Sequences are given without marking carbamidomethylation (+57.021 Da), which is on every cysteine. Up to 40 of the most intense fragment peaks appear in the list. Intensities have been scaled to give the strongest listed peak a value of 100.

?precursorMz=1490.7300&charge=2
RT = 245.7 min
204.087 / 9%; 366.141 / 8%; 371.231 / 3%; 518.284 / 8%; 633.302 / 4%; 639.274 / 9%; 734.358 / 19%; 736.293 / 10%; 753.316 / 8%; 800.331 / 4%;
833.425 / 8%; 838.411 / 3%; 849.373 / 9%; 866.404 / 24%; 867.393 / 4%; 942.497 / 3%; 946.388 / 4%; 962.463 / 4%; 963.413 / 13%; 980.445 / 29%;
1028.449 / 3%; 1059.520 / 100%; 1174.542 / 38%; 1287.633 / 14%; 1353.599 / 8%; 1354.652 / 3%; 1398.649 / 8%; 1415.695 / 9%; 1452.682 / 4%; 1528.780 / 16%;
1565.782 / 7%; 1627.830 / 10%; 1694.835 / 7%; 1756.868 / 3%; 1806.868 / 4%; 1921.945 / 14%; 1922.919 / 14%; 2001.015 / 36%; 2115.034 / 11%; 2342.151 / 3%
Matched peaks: y4 518.284, y5 633.302, y6 734.358, y7 833.425, y8 962.463, y9 1059.520, y10 1174.542, y11 1287.633, y12 1415.695, y13 1528.780, y14 1627.830, y15 1756.868, y17 2001.015, y18 2115.034, y20 2342.151, b6 639.274, b7 753.316, b8 866.404, b9 980.445, b12 1353.599, b13 1452.682, b14 1565.782, b17 1921.945, y3-H2O 371.231, y12-NH3 1398.649, b7-NH3 736.293, b8-NH3 849.373, b9-NH3 963.413, a8 838.411
Potential peptides:
1. PGSSYFNLNPFEVLQIDPEVTDEEIK, 99%
Modifications: none | Chemical formula: C135H202N30O46 | Monoisotopic mass: 2979.4389 Da | Bond coverage: 16 of 25 | Protein match: DnaJ homolog subfamily C member 8 (DNAJC8, O75937) | Protein positions: 49-74 | Observed mass: 2979.445 Da | Stretches of unproven order: P1-F6, P10-F11, E23-K26

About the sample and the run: Sampled organism(s): Homo sapiens. The sample: strain: OVISE; material: cultured cells; genotype: ARID1A mutant with tet-inducible wild-type ARID1A; treatment: vehicle (DMSO); time: 96 h; medium: RPMI 1640 with 10% fetal calf serum. The digest was prepared with trypsin. Fragmentation was done with HCD.